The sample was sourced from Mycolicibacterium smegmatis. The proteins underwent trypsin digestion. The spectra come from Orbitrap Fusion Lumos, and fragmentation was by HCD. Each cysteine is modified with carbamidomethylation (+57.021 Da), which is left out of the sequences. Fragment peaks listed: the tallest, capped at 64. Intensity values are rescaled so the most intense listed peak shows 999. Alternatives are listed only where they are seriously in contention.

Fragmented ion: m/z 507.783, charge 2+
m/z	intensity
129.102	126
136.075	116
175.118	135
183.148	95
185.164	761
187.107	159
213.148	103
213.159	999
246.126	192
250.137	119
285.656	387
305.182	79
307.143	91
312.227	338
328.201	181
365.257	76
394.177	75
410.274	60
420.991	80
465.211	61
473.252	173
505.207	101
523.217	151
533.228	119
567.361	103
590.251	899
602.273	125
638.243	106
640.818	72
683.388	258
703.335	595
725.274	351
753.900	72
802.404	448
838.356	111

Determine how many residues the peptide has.
Its length is 10 residues.

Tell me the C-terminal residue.
R, arginine.

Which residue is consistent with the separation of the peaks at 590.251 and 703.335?
Peak-to-peak difference 113.084; matches leucine or isoleucine (L/I), residue mass 113.084.

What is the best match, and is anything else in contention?
VLVLGGGEDR [99%]

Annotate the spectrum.
m/z 213.16: b2
m/z 590.25: y6
m/z 185.16: a2
m/z 703.34: y7
m/z 802.40: y8
m/z 312.23: b3
m/z 175.12: y1
m/z 533.23: y5

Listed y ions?
y1, y5, y6, y7 and y8.